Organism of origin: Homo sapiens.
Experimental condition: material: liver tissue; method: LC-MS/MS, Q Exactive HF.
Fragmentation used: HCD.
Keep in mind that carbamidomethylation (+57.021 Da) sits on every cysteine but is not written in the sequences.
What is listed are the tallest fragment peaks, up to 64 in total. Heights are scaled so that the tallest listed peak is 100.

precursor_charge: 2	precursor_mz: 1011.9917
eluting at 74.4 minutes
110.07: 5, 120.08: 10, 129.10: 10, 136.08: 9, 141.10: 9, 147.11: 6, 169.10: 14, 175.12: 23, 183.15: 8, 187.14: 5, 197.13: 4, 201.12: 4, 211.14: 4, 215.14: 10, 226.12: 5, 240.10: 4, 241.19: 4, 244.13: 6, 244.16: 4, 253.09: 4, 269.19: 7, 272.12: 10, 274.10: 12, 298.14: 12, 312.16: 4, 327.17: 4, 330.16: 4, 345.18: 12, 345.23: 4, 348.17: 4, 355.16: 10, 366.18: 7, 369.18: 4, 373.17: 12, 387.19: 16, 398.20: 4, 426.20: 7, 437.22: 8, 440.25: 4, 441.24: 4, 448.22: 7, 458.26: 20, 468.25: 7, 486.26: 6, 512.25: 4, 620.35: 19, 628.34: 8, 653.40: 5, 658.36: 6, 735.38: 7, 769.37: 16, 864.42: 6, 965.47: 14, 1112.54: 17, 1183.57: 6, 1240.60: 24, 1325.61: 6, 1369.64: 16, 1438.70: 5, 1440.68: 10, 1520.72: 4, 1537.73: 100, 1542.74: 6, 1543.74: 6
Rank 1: LTDGVPAEGAFTEDFQGLR (99%)
Mods: none
Monoisotopic mass: 2021.9694 Da
Explained intensity: 70%
Backbone bonds with an ion: 15 of 18
Species: Homo sapiens
Residues whose order the peaks leave open: L1-T2, F15-Q16, G17-L18
Peak labels:
120.08	imm F
141.10	internal-PA-CO
169.10	internal-PA
175.12	y1
187.14	a2
197.13	b2-H2O
215.14	b2
272.12	internal-DGV
274.10	internal-TDG
298.14	internal-PAE
312.16	b3-H2O
330.16	b3
345.23	y3
355.16	internal-PAEG
369.18	b4-H2O
373.17	internal-TDGV
387.19	b4
458.26	a5
468.25	b5-H2O
486.26	b5
620.35	y5
735.38	y6
769.37	y14^2
864.42	y7
965.47	y8
1112.54	y9
1183.57	y10
1240.60	y11
1369.64	y12
1440.68	y13
1520.72	y14-NH3
1537.73	y14